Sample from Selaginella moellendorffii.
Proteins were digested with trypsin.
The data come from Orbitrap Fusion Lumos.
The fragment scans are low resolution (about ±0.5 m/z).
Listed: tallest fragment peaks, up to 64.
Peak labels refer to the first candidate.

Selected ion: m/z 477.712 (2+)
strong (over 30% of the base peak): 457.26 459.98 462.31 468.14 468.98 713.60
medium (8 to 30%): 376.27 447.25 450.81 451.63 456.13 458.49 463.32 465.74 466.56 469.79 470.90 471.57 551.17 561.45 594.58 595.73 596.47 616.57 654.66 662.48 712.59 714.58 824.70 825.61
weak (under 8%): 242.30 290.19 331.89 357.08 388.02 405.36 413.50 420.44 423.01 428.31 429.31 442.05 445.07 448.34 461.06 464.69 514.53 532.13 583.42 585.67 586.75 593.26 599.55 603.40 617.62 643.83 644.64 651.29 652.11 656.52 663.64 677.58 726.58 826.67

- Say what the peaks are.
    468.98 p-H2O(2+)
  462.31 y4
  463.32 y4 M+1
  825.61 y7
  561.45 y5
  662.48 y6
  376.27 b3-H2O
  826.67 y7 M+1
  405.36 y3
  290.19 y2

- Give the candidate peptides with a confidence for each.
  EYTVGDDR, almost certain

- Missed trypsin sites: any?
  No site was missed.

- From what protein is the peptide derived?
  Phytocyanin domain-containing protein (SELMODRAFT_443452, D8S1K8), residues 131 to 138; it is shared, with other genes numbering 2.